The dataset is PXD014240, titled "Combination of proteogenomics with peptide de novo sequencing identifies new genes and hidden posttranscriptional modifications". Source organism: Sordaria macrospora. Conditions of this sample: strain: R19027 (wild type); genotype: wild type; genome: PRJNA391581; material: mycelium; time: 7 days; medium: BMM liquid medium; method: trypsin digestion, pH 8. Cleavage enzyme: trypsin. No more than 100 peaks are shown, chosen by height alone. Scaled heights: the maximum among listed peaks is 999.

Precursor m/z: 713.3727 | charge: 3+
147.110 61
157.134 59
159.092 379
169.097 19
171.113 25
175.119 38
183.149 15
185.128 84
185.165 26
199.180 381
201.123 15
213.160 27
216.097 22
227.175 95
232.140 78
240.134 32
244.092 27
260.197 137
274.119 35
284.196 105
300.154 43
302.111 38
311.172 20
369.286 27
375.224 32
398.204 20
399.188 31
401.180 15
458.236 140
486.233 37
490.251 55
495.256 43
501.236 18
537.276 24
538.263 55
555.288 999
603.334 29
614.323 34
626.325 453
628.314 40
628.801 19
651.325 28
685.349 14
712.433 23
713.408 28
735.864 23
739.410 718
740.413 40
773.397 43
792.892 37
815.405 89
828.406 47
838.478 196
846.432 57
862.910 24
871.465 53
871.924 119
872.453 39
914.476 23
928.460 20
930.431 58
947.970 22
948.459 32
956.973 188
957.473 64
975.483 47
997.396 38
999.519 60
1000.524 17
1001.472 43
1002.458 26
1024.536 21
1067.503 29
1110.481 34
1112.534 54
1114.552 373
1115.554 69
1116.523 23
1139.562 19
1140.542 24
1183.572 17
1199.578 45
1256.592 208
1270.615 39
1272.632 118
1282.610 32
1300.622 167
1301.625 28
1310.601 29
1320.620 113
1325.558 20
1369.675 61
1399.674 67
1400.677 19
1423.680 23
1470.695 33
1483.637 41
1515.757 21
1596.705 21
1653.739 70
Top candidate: IADWKGTVQDWVIAPPEGR - 0.99
Chemical formula: C98H148N26O28
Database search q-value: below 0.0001
Source protein: Pyridoxamine 5'-phosphate oxidase N-terminal domain-containing protein (SMACR_01281, A0A8S8ZZQ0)
Protein positions: 228-246
Taxon: Sordaria macrospora
Neutral mass: 2137.096 Da
Residues the ladder does not order: I1-A2, G6-V8, P16-E17
Fragment assignments: 157.13 -> a2 | 159.09 -> imm W | 169.10 -> int. AP | 175.12 -> y1 | 185.13 -> b2 | 185.17 -> int. VI-CO | 201.12 -> int. TV | 213.16 -> int. VI | 216.10 -> int. QD-CO | 232.14 -> y2 | 244.09 -> int. QD | 274.12 -> int. DW-CO | 284.20 -> int. VIA | 300.15 -> b3 | 302.11 -> int. DW | 401.18 -> int. DWV | 458.24 -> y4 | 486.23 -> b4 | 537.28 -> y5-H2O | 538.26 -> y5-NH3 | 555.29 -> y5 | 614.32 -> b5 | 626.33 -> y6 | 739.41 -> y7 | 740.41 -> y7 isotope | 838.48 -> y8 | 871.47 -> b8 | 999.52 -> b9 | 1000.52 -> b9 isotope | 1114.55 -> b10 | 1115.55 -> b10 isotope | 1272.63 -> a11 | 1282.61 -> b11-H2O | 1300.62 -> b11 | 1301.63 -> b11 isotope